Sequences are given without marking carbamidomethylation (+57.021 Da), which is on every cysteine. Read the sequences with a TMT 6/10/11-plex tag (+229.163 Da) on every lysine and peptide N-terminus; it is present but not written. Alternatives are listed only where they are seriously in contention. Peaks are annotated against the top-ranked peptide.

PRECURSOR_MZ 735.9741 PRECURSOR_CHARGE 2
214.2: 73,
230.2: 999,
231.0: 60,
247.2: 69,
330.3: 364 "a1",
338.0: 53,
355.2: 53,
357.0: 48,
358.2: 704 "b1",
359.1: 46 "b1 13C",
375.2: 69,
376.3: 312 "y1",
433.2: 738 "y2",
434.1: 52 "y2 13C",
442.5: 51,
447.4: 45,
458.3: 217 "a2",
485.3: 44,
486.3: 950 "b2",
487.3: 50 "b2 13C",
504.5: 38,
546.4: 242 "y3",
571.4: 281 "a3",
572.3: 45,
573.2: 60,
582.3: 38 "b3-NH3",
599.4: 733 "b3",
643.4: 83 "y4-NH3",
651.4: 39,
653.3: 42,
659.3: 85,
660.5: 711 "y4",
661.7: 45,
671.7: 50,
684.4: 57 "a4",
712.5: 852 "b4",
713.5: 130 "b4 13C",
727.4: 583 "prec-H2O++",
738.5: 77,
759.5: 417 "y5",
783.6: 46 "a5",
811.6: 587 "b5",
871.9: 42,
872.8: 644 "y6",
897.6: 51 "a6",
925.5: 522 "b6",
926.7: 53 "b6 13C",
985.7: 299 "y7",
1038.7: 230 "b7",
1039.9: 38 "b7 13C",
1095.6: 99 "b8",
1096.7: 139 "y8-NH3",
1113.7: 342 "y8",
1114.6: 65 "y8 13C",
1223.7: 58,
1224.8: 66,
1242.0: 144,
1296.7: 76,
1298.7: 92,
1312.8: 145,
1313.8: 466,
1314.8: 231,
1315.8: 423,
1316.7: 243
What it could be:
#1 QQILVNIGK [very high, 99%]
Theoretical neutral mass: 1469.9335 Da; Error: +0.1 ppm; Explained intensity: 73%; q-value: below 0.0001; Protein's organism: Mus musculus; Stretches of unproven order: none

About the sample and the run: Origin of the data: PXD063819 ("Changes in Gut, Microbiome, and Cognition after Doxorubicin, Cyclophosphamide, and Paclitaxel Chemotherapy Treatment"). The analysed material came from Mus musculus. Protein reduced, alkylated, chloroform/methanol extracted, trypsin digested, TMT 10-plex labelled and pooled; high-pH reversed-phase fractionation into 18 super-fractions; nanoLC C18 on Orbitrap Eclipse with SPS-MS3 reporter quantification. Protease for the digest: trypsin. These spectra were measured on Orbitrap Eclipse. The fragment scans are low resolution (about ±0.5 m/z).